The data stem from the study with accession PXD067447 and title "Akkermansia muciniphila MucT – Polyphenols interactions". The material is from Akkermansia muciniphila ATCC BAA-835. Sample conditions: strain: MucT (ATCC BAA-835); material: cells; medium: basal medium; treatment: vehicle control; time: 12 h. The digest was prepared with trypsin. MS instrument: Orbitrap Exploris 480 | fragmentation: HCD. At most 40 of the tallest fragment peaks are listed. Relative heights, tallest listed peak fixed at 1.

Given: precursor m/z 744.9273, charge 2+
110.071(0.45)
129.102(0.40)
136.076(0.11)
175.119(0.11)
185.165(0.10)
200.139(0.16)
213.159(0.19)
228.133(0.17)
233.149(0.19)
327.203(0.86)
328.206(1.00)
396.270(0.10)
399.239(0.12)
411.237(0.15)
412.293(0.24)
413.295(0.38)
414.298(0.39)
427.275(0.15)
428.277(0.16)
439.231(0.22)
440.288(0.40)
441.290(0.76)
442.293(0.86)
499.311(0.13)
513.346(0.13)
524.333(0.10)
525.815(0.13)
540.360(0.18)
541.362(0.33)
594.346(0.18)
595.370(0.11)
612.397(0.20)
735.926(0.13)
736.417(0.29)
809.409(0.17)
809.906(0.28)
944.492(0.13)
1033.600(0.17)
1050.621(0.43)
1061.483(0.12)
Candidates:
1) STLHPFPALRPPR - high
Mods: none
Elemental formula: C69H109N21O16
Error: +2.6 ppm
Share of listed intensity explained: 21%
Bond coverage: 3 of 12
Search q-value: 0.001
From protein: DUF1015 domain-containing protein (Amuc_0704, B2UQ06)
Protein positions: 2-14
Protein's organism: Akkermansia muciniphila
Precursor neutral mass: 1487.840 Da
Assignments: immonium H at 110.071, y1 at 175.119, a4 at 411.237, b4 at 439.231, y9^2 at 525.815, y10^2 at 594.346, prec-H2O^2 at 735.926, prec-NH3^2 at 736.417, y9-NH3 at 1033.600, y9 at 1050.621